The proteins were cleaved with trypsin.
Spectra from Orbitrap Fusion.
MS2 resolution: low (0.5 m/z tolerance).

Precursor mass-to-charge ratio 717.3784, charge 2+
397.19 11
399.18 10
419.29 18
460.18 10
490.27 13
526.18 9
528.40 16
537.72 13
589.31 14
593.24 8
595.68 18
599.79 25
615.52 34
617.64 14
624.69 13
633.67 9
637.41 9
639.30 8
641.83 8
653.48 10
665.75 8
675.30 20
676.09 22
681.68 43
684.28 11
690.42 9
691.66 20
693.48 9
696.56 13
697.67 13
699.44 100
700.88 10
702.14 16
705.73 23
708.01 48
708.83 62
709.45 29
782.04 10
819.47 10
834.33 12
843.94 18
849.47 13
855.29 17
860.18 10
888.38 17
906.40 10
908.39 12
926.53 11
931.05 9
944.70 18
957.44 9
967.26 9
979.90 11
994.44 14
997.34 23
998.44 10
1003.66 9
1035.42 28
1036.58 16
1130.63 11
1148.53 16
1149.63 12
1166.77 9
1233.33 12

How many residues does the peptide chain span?
14 residues in total.

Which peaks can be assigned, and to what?
| m/z | ion |
|---|---|
| 399.18 | b4 |
| 419.29 | y4 |
| 490.27 | y5 |
| 528.40 | b5 |
| 589.31 | y6 |
| 615.52 | b6 |
| 690.42 | y7 |
| 708.83 | p-H2O++ |
| 819.47 | y8 |
| 906.40 | y9 |
| 926.53 | b9-H2O |
| 944.70 | b9 |
| 1035.42 | y10 |
| 1036.58 | y10 13C |
| 1130.63 | y11-H2O |
| 1148.53 | y11 |
| 1149.63 | y11 13C |

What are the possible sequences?
SVVLESETVANASK
Confidence: 0.99

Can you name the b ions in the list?
b4, b5, b6 and b9.

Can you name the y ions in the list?
y4, y5, y6, y7, y8, y9, y10 and y11.

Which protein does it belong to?
THAP4-like heme-binding domain-containing protein (KP509_20G052500, A0A8T2SFB9), residues 104 to 117.

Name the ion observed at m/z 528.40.
The peak at m/z 528.40 is assigned to b5, which represents the first 5 residues (SVVLE), charge 1+.